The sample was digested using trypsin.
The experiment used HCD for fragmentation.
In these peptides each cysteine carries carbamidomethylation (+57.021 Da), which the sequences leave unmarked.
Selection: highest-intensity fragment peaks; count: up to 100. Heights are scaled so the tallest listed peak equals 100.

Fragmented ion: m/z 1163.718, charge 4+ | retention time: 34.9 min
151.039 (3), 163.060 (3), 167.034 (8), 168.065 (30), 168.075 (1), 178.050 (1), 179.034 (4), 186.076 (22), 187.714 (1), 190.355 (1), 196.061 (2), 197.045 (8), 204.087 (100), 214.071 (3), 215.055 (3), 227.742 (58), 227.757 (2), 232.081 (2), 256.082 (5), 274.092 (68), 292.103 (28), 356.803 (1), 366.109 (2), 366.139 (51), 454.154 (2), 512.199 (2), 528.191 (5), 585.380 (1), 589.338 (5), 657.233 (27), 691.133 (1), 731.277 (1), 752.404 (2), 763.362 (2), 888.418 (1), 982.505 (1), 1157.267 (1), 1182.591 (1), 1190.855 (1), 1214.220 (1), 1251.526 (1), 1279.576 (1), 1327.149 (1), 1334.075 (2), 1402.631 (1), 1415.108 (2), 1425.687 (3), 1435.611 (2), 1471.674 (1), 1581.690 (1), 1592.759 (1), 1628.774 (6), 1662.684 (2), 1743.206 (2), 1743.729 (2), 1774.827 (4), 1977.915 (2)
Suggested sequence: NESLETYPLTMK carrying about 3226 Da of N-glycan of unsettled composition
Reliability: 0.90
Precursor neutral mass: 4650.843 Da
Fragment ions: 589.338 y5, 752.404 y6, 982.505 y8, 1182.591 y10, 1279.576 b11, 168.065 oxonium HexNAc-2H2O, 186.076 oxonium HexNAc-H2O, 204.087 oxonium HexNAc, 274.092 oxonium NeuAc-H2O, 292.103 oxonium NeuAc, 366.139 oxonium HexHexNAc, 528.191 oxonium Hex2HexNAc, 657.233 oxonium HexHexNAcNeuAc, 1425.687 Y0, 1628.774 Y1